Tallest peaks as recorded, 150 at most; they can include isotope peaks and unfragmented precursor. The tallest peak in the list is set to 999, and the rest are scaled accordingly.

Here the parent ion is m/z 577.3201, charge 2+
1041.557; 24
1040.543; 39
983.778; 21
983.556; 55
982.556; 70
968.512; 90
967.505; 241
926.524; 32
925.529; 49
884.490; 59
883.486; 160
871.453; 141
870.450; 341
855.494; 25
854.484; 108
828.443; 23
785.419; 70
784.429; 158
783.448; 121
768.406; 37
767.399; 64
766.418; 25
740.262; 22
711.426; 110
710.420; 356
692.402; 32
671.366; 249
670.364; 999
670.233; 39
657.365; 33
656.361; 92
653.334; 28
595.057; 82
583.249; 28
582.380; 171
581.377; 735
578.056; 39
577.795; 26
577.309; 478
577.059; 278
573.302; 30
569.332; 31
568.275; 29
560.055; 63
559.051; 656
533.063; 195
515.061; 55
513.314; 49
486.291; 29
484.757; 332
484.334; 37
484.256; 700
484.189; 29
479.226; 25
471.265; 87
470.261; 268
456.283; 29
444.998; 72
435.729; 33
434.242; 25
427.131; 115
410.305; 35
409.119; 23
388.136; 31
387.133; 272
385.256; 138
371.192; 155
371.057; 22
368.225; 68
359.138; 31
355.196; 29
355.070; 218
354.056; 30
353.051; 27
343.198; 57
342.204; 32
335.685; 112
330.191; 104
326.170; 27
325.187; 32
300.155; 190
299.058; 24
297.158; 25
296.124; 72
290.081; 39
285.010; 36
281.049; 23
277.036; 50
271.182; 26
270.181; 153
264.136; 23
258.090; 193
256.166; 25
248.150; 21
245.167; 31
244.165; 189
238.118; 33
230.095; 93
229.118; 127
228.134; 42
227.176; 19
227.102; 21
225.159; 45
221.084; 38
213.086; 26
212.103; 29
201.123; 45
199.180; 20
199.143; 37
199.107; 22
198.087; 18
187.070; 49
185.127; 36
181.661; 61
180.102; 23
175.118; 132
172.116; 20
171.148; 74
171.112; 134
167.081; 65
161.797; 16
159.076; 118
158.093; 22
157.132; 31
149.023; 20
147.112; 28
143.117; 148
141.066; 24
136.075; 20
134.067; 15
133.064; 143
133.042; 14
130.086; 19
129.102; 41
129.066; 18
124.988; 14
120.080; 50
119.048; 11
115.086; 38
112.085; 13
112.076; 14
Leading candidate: LDAALPQAQAR
Assignment confidence: 99%
Lower-ranked matches: n/a
Modifications: none
Error: +0.5 ppm
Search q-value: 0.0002
Protein: Chaperone protein ClpB (clpB, P9WPD1)
Protein positions: 514-524
Protein's organism: Mycobacterium tuberculosis
Observed mass: 1152.626 Da
Residues whose order the peaks leave open: Q7-A10
Explained peaks: 175.118 y1, 573.302 y5, 670.364 y6, 335.685 y6^2, 783.448 y7, 854.484 y8, 925.529 y9, 1040.543 y10, 229.118 b2, 300.155 b3, 371.192 b4, 158.093 y1-NH3, 653.334 y6-NH3, 766.418 y7-NH3, 201.123 a2, 343.198 a4, 256.166 int(AAL), 297.158 int(PQA), 671.366 y6 M+1, 855.494 y8 M+1, 926.524 y9 M+1
Another precursor seems to contribute: AVVVQSVPEPK (2+, m/z 576.83): 147.112 y1, 171.112 b2, 244.165 y2, 270.181 b3, 470.261 y4, 569.332 y5, 656.361 y6, 883.486 y8, 982.556 y9

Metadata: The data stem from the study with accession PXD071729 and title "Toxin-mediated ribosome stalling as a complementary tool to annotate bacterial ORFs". Organism of origin: Mycobacterium tuberculosis H37Rv. Peptides were produced with trypsin as the protease. The instrument was Orbitrap Eclipse.